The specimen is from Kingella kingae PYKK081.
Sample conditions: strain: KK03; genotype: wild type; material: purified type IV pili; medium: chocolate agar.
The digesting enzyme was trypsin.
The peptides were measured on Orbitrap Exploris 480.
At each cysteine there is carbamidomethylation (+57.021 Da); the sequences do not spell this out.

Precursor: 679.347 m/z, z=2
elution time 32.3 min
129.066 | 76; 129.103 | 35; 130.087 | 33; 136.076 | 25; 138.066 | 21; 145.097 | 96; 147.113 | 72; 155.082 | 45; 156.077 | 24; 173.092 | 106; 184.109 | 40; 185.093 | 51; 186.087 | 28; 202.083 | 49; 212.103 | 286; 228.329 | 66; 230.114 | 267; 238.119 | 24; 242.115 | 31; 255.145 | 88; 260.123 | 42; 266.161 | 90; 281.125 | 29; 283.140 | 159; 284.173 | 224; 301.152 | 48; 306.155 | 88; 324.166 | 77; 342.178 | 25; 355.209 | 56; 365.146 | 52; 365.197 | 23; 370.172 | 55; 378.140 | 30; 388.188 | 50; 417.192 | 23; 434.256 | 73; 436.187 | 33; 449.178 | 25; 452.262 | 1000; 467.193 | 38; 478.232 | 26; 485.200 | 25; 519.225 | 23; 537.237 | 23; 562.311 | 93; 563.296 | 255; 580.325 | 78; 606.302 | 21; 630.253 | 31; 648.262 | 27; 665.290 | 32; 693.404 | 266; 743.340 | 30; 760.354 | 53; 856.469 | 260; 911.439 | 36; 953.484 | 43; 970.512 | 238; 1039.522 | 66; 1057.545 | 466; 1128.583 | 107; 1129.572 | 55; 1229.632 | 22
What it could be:
#1 GATASNYLQPAHK | confident, 99%
Modifications: none
Chemical formula: C59H92N18O19
Monoisotopic mass: 1356.6786 Da
Share of listed intensity explained: 81%
Bonds covered: 11 of 12
Precursor neutral mass: 1356.679 Da
Annotated peaks: 129.066 is b2 | 129.103 is y1-H2O | 130.087 is y1-NH3 | 136.076 is imm. Y | 145.097 is AT-CO internal | 147.113 is y1 | 155.082 is AT-H2O internal | 173.092 is AT internal | 202.083 is SN internal | 212.103 is b3-H2O | 230.114 is b3 | 242.115 is TAS-H2O internal | 260.123 is TAS internal | 266.161 is y2-H2O | 283.140 is b4-H2O | 284.173 is y2 | 301.152 is b4 | 306.155 is PAH internal | 355.209 is y3 | 365.146 is SNY internal | 370.172 is b5-H2O | 388.188 is b5 | 452.262 is y4 | 478.232 is SNYL internal | 485.200 is b6-NH3 | 563.296 is y5-NH3 | 580.325 is y5 | 648.262 is b7-NH3 | 665.290 is b7 | 693.404 is y6 | 856.469 is y7 | 953.484 is y8-NH3 | 970.512 is y8 | 1057.545 is y9 | 1128.583 is y10 | 1229.632 is y11